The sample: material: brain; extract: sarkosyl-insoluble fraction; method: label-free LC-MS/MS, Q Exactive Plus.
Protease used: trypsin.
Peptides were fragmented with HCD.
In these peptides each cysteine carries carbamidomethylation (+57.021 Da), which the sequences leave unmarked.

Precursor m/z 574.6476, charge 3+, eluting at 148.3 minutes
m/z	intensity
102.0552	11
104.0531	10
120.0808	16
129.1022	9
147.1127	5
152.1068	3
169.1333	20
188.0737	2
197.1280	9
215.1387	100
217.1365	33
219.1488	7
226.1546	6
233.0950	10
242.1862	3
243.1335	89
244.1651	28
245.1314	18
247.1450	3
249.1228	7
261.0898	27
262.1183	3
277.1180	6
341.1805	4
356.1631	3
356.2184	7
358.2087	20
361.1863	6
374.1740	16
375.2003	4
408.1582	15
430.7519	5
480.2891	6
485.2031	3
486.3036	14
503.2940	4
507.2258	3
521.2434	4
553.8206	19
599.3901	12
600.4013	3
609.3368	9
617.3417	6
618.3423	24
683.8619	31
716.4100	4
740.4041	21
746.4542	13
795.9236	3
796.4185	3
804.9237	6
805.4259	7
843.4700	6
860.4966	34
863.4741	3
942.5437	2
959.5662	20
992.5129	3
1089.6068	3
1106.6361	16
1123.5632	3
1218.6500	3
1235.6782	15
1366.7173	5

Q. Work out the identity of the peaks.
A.
  102.06 imm E
  104.05 imm M
  120.08 imm F
  129.10 y_1-H2O+
  147.11 y_1+
  215.14 a_2+
  217.14 int IM-CO
  219.15 int FV-CO
  226.15 y_2-H2O+
  233.10 int ME-CO
  242.19 int LK
  243.13 b_2+
  244.17 y_2+
  245.13 int IM
  247.15 int FV
  249.12 int EF-CO
  261.09 int ME
  262.12 int NF
  277.12 int EF
  341.18 y_3-NH3+
  356.16 int EIM-H2O
  356.22 b_3+
  358.21 y_3+
  361.19 int FVN
  374.17 int EIM
  375.20 int NFL
  408.16 int MEF
  430.75 y_7++
  480.29 y_8++
  486.30 y_4+
  503.29 int NFLK
  507.23 int MEFV
  521.24 int IMEF
  553.82 y_9++
  599.39 y_5+
  609.34 y_10-H2O++
  618.34 y_10++
  683.86 y_11++
  740.40 y_12++
  746.45 y_6+
  795.92 y_13-H2O++
  796.42 y_13-NH3++
  804.92 y_13++
  805.43 y_13++ isotope
  843.47 y_7-NH3+
  860.50 y_7+
  942.54 y_8-NH3+
  959.57 y_8+
  1089.61 y_9-NH3+
  1106.64 y_9+
  1218.65 y_10-NH3+
  1235.68 y_10+
  1366.72 y_11+

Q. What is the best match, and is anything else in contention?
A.
#1 LEIMEFVNFLKNPK, 0.99

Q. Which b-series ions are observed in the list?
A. b2 and b3.

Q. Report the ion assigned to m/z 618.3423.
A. m/z 618.3423 represents y_10++, namely the last 10 residues (EFVNFLKNPK), charge 2+.